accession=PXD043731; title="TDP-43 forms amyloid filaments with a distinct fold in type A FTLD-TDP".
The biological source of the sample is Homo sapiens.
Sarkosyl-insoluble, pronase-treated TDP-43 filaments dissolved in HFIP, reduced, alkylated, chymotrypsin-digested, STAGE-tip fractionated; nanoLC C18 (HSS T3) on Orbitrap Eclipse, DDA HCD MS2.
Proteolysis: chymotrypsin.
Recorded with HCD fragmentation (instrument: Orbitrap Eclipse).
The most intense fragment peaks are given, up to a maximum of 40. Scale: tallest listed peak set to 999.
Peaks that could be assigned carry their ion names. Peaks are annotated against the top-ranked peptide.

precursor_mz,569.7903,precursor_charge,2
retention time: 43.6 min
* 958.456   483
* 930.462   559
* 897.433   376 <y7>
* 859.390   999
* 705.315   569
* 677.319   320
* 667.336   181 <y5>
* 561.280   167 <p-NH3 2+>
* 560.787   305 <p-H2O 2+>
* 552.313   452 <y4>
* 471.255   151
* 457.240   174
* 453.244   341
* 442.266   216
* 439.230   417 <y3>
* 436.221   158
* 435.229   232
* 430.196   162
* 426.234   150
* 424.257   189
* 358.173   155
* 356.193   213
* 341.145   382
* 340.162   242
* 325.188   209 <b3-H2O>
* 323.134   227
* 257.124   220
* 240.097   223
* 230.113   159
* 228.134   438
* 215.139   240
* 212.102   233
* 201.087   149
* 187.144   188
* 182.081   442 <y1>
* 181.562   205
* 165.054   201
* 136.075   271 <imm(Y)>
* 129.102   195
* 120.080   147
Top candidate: QLTEDITRY (99%)
PTMs: none; Elemental formula: C49H79N13O18; Theoretical neutral mass: 1137.5666 Da; Precursor mass error: -0.5 ppm; Bond coverage: 5 of 8; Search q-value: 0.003; Cleavage: one end was not made by the enzyme; Order taken from the database: Q1-L2, T3-E4, T7-R8